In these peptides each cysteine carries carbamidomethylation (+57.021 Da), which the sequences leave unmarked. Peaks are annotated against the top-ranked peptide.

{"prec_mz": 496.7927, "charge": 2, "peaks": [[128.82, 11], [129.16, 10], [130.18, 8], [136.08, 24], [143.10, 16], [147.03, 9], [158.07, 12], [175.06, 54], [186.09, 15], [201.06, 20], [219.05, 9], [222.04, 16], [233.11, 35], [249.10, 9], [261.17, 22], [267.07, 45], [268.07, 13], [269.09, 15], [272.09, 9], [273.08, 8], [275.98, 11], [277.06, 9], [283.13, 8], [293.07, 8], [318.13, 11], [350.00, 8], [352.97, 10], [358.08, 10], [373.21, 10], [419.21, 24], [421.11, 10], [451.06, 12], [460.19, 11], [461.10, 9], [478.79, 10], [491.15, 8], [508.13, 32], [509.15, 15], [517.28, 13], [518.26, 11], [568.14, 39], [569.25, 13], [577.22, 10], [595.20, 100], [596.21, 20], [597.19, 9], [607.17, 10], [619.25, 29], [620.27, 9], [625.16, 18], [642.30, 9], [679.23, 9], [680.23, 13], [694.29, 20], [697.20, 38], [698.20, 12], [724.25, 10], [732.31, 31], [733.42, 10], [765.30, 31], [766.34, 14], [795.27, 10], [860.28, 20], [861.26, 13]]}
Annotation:
* 147.03 = y1
* 318.13 = y3
* 419.21 = y4
* 619.25 = y6
* 732.31 = y7
* 233.11 = a2
* 261.17 = y2 or b2
* 620.27 = y6 M+1
* 733.42 = y7 M+1
Candidate sequences:
  LFITVTGNK, probability 0.99
Formula: C46H77N11O13
Calculated mass: 991.5702 Da
Mass error: +0.6 ppm
Explained intensity: 16%
Cleavages seen: 5 of 8
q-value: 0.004
From protein: Adenosylhomocysteinase (ahcY, Q111K6)
Protein positions: 272-280
Neutral mass: 991.571 Da

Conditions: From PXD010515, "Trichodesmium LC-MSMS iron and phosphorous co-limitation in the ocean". The sample was sourced from Trichodesmium erythraeum IMS101. The protease used was trypsin. Run on Orbitrap Fusion. Fragment tolerance: 0.5 m/z.